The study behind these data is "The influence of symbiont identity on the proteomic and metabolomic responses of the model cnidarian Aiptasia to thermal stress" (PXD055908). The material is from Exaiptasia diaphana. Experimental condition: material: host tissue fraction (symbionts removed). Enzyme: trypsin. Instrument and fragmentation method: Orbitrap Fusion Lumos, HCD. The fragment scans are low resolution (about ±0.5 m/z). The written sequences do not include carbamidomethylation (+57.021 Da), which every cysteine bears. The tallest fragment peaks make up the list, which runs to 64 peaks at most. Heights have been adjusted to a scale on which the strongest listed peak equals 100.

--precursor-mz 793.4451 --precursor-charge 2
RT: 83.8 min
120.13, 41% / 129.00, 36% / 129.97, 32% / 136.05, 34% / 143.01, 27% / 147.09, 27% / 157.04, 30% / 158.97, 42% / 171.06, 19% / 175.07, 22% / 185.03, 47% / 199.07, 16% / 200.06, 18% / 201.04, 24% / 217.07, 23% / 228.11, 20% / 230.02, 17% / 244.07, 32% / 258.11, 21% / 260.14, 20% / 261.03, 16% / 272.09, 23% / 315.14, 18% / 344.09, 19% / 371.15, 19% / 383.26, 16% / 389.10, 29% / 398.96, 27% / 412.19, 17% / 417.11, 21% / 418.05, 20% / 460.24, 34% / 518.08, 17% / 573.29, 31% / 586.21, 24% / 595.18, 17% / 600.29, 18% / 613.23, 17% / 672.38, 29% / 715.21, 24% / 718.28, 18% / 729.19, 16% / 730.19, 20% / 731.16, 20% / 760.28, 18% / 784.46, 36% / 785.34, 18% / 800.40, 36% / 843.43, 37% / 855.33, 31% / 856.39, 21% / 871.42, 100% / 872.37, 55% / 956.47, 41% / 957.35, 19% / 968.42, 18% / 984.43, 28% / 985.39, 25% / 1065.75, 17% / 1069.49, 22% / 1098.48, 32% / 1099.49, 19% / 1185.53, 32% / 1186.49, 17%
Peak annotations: 147.09 is y(1) +K, 260.14 is y(2) +L, 389.10 is y(3) +E, 460.24 is y(4) +A, 573.29 is y(5) +L, 672.38 is y(6) +V, 800.40 is y(7) +Q, 871.42 is y(8) +A, 984.43 is y(9) +I, 1098.48 is y(10) +N, 1185.53 is y(11) +S, 185.03 is b(2) +LA, 272.09 is b(3) +S, 715.21 is b(7), 129.00 is y(1)-H2O, 371.15 is y(3)-H2O, 383.26 is b(4)-H2O, 157.04 is a(2), 244.07 is a(3), 784.46 is parent-H2O(2+), 872.37 is y(8) 13C, 1099.49 is y(10) 13C, 1186.49 is y(11) 13C
Assignment: LASESNIAQVLAELK (confident)
Formula: C69H120N18O24
Calculated monoisotopic mass: 1584.8723 Da
Mass error: +2.1 ppm
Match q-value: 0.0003
Species: Exaiptasia diaphana
Observed mass: 1584.876 Da
Order not fixed by the main ion series: L1-A2